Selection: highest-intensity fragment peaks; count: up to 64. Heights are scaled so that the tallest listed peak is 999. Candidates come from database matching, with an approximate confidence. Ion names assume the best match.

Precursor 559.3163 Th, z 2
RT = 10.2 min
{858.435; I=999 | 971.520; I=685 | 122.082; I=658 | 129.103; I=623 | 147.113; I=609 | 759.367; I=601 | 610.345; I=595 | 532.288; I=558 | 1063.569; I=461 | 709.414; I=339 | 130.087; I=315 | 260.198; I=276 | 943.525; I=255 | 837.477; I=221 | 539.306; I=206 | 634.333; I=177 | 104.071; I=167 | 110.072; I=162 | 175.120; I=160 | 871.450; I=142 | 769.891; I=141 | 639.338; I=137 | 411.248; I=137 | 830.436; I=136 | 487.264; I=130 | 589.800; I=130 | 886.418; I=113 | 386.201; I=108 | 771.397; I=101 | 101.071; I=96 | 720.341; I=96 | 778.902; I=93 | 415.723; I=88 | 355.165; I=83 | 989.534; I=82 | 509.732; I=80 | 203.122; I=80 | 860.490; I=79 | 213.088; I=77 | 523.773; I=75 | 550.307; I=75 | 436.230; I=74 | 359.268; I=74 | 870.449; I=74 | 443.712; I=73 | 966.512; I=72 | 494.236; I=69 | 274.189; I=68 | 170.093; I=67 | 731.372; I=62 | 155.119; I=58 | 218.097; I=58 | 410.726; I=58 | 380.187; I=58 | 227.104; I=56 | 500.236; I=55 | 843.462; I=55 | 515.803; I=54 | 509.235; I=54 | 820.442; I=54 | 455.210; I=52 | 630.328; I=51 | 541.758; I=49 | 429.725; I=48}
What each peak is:
- y1, 147.113
- y2, 260.198
- y3, 359.268
- y7, 860.490
- y9^2, 515.803
- b6, 630.328
- b7, 759.367
- b7^2, 380.187
- b8, 858.435
- b8^2, 429.725
- b9, 971.520
- y1-H2O, 129.103
- y1-NH3, 130.087
- y7-NH3, 843.462
- a7, 731.372
- a8, 830.436
- a9, 943.525
- precursor-H2O^2, 550.307
Shortlist:
  SGLSREEVLK, probability 99%
Molecular formula: C47H84N14O17; Mass error: +3.7 ppm; Intensity explained: 43%; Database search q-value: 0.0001; From protein: Glycoside hydrolase superfamily (DEACI_1039, A0A8S0XAT9); Location: 402-411; Species: Acididesulfobacillus acetoxydans; Measured neutral mass: 1116.618 Da
Probably co-isolated: VMDHFTNPR [z=2] - y1 175.120, y4 487.264, y5 634.333, y6 771.397, y7 886.418

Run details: This one is from Acididesulfobacillus acetoxydans. The sample: strain: DSM 29876; material: cells; medium: anoxic basal medium with glycerol and yeast extract; time: mid-exponential phase; treatment: nitrate as electron acceptor (20 mM nitrate). The proteins were cleaved with trypsin. MS/MS on Orbitrap Exploris 480, fragmentation by HCD.